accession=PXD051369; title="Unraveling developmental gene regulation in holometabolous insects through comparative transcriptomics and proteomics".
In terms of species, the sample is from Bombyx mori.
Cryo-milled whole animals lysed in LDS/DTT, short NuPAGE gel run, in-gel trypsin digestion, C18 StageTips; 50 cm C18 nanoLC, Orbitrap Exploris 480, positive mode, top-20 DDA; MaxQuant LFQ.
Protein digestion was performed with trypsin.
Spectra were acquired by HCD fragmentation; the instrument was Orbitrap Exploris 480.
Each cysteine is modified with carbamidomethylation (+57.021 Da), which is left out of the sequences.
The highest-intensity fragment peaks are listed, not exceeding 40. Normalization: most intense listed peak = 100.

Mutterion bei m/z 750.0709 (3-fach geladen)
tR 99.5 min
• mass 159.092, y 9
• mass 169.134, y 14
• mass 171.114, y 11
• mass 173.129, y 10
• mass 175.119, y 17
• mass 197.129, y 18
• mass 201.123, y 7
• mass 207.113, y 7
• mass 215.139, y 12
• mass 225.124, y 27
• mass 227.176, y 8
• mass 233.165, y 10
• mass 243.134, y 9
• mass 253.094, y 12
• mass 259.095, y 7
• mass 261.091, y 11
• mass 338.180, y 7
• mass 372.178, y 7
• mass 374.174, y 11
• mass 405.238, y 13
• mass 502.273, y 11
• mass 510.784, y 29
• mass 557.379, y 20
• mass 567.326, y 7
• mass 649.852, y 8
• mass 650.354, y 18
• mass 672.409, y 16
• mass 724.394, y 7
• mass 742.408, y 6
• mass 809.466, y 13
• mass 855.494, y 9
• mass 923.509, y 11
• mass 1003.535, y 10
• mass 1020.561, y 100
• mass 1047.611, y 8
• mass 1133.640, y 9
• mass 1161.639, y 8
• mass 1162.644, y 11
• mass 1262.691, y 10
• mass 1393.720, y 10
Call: (+42.01)-ISKEELLMEIPNHDALVVR (fairly high)
Modified residues: acetylation on the N-terminus | Monoisotopic mass: 2247.1933 Da | Error: -1.1 ppm | Backbone bonds with an ion: 11 of 18 | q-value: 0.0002 | Stretches of unproven order: I1-S2, K3-L6, A15-V18
Peak labels: y1 (175.12), y5 (557.38), y6 (672.41), y7 (809.47), y7^2 (405.24), y8 (923.51), y9 (1020.56), y9^2 (510.78), y10 (1133.64), y10^2 (567.33), y11 (1262.69), y12 (1393.72), y17^2 (1003.54), b2 (243.13), b6 (742.41), b7 (855.49), y9-17^2 (502.27), b2-18 (225.12), b6-18 (724.39), a2 (215.14), internal LL (227.18), internal HD (253.09), internal EE (259.10), internal ME (261.09), internal EEL (372.18), internal LME (374.17)